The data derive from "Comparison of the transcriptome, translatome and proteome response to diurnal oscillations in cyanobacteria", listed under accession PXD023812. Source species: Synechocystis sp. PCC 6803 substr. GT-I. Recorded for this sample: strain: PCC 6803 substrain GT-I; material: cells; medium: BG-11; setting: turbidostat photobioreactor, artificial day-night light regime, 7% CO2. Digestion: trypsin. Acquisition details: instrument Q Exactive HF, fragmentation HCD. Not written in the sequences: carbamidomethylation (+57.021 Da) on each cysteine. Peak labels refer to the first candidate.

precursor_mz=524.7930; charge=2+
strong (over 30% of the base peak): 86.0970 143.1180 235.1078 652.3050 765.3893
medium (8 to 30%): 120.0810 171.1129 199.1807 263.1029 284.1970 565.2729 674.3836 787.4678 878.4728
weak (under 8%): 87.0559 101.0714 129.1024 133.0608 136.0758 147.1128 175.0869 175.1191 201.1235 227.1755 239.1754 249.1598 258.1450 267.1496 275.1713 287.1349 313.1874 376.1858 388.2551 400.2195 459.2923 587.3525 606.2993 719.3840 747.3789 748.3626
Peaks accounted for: L/I immonium (86.0970), y5 (652.3050), y6 (765.3893), a2 (143.1180), b3 (284.1970), b2 (171.1129), internal LL-CO (199.1807), y7 (878.4728), F immonium (120.0810), y4 (565.2729), internal LL (227.1755), y1 (175.1191), internal LS (201.1235), y6-H2O (747.3789), N immonium (87.0559), y6-NH3 (748.3626)
Candidate: GLLLSNT(fo)FR
Probability: 85%
Modified residues: formylation on T7
Theoretical neutral mass: 1047.5713 Da
Error: +0.1 ppm
Bonds covered: 5 of 8
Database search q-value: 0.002
Protein match: Phycobilisome rod-core linker polypeptide CpcG (cpcG, P73093)
Residues: 83-91
Organism: Synechocystis sp.
Precursor neutral mass: 1047.571 Da